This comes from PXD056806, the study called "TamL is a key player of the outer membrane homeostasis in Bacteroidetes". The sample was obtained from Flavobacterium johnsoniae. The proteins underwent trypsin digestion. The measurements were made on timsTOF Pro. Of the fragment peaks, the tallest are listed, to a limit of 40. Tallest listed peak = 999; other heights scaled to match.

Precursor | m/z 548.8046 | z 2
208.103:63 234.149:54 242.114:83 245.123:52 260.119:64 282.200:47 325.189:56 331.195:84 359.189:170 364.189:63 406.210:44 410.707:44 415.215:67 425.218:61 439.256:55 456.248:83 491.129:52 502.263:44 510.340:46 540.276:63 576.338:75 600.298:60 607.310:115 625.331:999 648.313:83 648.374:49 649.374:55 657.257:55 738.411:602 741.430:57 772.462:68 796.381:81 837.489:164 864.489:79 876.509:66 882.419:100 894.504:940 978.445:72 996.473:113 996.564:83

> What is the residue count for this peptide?
Residue count: 10.

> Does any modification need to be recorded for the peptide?
No, nothing to report.

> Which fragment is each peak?
425.218	y3 +YSR
625.331	y5 +TV
738.411	y6 +I
837.489	y7 +V
894.504	y8 +G
260.119	b3 +TTG
359.189	b4 +V
245.123	y2-17
607.310	y5-18
876.509	y8-18
242.114	b3-18
331.195	a4
364.189	int(TVY)

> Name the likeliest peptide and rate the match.
TTGVITVYSR
Estimated confidence: very strong, 99%